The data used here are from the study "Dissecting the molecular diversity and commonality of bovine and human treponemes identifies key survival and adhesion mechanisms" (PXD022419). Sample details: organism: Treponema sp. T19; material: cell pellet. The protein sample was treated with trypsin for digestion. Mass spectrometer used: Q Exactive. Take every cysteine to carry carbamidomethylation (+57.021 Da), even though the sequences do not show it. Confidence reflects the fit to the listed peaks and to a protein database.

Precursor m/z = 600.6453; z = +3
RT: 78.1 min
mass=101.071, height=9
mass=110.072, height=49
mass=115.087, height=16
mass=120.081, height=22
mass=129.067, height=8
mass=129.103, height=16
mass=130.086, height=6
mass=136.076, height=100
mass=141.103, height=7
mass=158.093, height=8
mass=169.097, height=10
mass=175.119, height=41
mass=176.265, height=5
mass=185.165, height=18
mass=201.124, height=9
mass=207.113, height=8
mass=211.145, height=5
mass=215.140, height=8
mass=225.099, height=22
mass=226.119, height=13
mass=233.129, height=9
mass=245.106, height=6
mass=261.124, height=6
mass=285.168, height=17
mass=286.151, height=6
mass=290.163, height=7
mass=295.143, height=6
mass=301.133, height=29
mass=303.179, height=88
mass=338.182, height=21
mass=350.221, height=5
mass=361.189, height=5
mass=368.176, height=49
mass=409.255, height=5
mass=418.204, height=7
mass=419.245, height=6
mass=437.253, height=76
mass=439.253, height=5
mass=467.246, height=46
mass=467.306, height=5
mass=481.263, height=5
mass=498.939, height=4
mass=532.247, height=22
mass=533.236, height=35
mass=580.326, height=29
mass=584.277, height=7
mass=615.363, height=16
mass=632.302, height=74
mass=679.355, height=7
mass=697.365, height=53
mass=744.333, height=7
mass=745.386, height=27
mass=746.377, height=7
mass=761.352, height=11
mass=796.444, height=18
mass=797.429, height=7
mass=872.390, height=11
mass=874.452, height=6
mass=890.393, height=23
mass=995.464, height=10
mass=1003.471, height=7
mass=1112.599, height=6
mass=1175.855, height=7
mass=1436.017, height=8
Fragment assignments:
101.071: imm. Q
110.072: imm. H
136.076: imm. Y
158.093: y1-NH3
175.119: y1
211.145: internal-IP
226.119: internal-PQ
285.168: y2-H2O
286.151: y2-NH3
303.179: y2
350.221: internal-HVI
368.176: b3
418.204: y3
439.253: a4
467.246: b4
481.263: internal-MHVI
533.236: y4
580.326: b5
632.302: y5
745.386: y6
Top hit: VMHVIPQSYIVDDQR, 0.99
Formula: C79H126N22O24S; Backbone bonds with an ion: 9 of 14; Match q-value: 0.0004; From protein: Cell division protein FtsA (ftsA, A0AA87NKH5); Residues: 127-141; Observed mass: 1798.914 Da; Residues the ladder does not order: V1-H3, P6-Y9